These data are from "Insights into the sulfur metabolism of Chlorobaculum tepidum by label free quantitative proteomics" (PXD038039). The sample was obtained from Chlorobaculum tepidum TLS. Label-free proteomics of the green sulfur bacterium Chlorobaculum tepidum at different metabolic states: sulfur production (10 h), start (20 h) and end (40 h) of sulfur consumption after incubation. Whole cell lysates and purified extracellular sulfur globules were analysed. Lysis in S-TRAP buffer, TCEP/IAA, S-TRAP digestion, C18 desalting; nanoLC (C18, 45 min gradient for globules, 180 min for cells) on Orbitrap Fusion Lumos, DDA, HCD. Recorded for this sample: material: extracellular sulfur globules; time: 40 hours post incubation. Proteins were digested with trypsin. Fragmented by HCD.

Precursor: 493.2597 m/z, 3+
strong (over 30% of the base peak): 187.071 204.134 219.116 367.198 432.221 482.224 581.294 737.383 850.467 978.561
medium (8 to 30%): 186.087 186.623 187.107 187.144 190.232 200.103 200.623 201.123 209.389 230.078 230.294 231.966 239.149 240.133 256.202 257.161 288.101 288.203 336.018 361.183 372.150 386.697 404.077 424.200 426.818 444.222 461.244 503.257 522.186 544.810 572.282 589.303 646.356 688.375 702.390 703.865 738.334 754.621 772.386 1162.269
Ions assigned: 204.134 y2+ +GK; 367.198 y3+ +Y; 482.224 y4+ +D; 581.294 y5+ +V; 737.383 y7+ +GV; 850.467 y8+ +I; 978.561 y9+ +K; 646.356 y12++ +NAQ; 703.865 y13++ +D; 187.071 b2+ +AD; 372.150 b4+ +NA; 187.107 y2-NH3+; 544.810 y10-H2O++; 186.087 NA internal; 200.103 AQ internal; 230.078 DN internal; 257.161 QK internal
What it could be:
- ADNAQKIGVVDYGK: almost certain
Modified residues: none | Elemental formula: C64H104N18O22 | Calculated mass: 1476.7573 Da | Intensity explained: 55% | Bond coverage: 10 of 13 | Protein: Outer membrane protein OmpH (ompH, Q8KFR8) | Position in protein: 41-54 | Neutral mass: 1476.757 Da | Cleavage: one end was not made by the enzyme | Residues whose order the peaks leave open: N3-A4, G8-V9, G13-K14